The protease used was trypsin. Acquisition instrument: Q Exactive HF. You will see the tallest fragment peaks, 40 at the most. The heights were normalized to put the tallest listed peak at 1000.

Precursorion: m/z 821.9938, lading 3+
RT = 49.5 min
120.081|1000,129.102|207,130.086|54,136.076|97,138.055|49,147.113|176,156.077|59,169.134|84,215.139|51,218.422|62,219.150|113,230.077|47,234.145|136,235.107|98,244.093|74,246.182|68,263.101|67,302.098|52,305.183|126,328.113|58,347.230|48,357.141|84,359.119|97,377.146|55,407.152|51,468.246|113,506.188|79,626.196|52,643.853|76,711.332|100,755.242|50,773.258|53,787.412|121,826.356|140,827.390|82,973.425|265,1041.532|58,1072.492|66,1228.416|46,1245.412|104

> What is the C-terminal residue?
Lysine, K.

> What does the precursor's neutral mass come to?
Neutral mass = 3 × (m/z − 1.00728) = 2462.960 Da.

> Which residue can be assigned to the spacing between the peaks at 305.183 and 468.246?
Observed 163.063, residue mass 163.063, matched to tyrosine (Y).

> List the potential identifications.
DGPSGDDEGNDADFVFDNEYASK
P(correct): 99%

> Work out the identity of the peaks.
120.08 immonium F; 129.10 y1-18; 130.09 y1-17; 136.08 immonium Y; 147.11 y1; 230.08 ND internal; 234.15 y2; 235.11 YA internal; 244.09 NE internal; 263.10 DF internal; 302.10 DEG internal; 305.18 y3; 357.14 b4; 359.12 DNE internal; 377.15 FDN internal; 468.25 y4; 506.19 FDNE internal; 711.33 y6; 755.24 b8-18; 773.26 b8; 826.36 y7; 973.43 y8; 1072.49 y9; 1245.41 b13

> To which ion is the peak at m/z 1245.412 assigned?
m/z 1245.412 = b13; the first 13 residues (DGPSGDDEGNDAD), charge 1+.